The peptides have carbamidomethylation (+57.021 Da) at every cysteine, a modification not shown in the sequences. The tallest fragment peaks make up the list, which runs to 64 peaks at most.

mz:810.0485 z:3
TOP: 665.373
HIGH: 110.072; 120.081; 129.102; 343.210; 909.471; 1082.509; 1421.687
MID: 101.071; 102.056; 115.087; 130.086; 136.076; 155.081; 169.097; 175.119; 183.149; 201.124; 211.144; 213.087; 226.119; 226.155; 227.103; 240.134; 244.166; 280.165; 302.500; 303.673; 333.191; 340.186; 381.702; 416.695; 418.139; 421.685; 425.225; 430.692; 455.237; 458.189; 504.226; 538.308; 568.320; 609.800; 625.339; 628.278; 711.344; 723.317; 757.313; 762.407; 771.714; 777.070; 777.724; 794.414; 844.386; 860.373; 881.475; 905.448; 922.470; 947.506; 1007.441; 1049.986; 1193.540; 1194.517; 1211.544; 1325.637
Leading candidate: RANT[Phospho]LSHFPIECQEPPQPAR
Probability: 90%
Alternatives: RANTLS[Phospho]HFPIECQEPPQPAR, probability 5%
The peaks do not settle the modification site.
Calculated mass: 2427.1155 Da
Precursor error: +3.4 ppm
Backbone bonds with an ion: 11 of 19
Annotated peaks (top candidate): Q immonium = 101.071 | E immonium = 102.056 | H immonium = 110.072 | F immonium = 120.081 | int(PA) = 169.097 | y1 = 175.119 | int(PI-CO) = 183.149 | int(LS) = 201.124 | int(PI) = 211.144 | int(PQ) = 226.119 | int(EP) = 227.103 | y6²⁺ = 333.191 | int(PIE) = 340.186 | y3 = 343.210 | b7-H3PO4²⁺ = 381.702 | int(ECQ) = 418.139 | b7-H2O²⁺ = 421.685 | b4-H3PO4 = 425.225 | b7²⁺ = 430.692 | b8-H3PO4²⁺ = 455.237 | b8²⁺ = 504.226 | b5-H3PO4 = 538.308 | y5 = 568.320 | b6-H3PO4 = 625.339 | int(PIECQ) = 628.278 | y6 = 665.373 | y12²⁺ = 711.344 | b6 = 723.317 | int(PIECQE) = 757.313 | b7-H3PO4 = 762.407 | y7 = 794.414 | b7 = 860.373 | y8-NH3 = 905.448 | b8-H3PO4 = 909.471 | y8 = 922.470 | b8 = 1007.441 | y9 = 1082.509 | y10-H2O = 1193.540 | y10-NH3 = 1194.517 | y10 = 1211.544 | y12 = 1421.687

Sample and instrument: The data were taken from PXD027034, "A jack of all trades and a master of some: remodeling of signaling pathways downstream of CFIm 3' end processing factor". The specimen is from Homo sapiens. Experimental condition: material: cultured cells (cell line). Spectra from Q Exactive HF.